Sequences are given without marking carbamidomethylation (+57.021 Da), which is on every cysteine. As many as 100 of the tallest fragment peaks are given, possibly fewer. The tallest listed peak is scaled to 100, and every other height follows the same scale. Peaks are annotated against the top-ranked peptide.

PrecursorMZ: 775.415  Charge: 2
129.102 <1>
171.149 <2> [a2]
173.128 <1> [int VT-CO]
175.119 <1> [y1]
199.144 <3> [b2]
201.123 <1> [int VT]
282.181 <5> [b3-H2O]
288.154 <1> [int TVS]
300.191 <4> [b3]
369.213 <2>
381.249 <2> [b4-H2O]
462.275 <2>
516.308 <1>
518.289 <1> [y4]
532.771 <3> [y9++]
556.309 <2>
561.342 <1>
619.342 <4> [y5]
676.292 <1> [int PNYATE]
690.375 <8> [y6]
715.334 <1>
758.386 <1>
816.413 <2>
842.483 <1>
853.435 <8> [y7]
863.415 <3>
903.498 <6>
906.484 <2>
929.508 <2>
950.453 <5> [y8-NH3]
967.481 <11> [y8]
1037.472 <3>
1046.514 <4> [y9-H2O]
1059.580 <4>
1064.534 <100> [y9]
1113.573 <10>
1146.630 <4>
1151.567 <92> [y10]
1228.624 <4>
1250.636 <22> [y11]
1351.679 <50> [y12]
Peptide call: VVTVSPNYATEITR
Match probability: 0.99
Runners-up: none
Mods: none; Elemental formula: C68H112N18O23; Calculated mass: 1548.8148 Da; Explained intensity: 86%; Bond coverage: 10 of 13; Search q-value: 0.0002

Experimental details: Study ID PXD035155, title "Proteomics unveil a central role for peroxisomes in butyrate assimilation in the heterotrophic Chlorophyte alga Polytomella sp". Sample from Polytomella sp. SAG 198.80. The sample: strain: SAG 198.80; material: cells; medium: HAP medium with acetate (1 gC/L); time: exponential growth phase. The enzyme used for digestion was trypsin. The instrument was Q Exactive HF.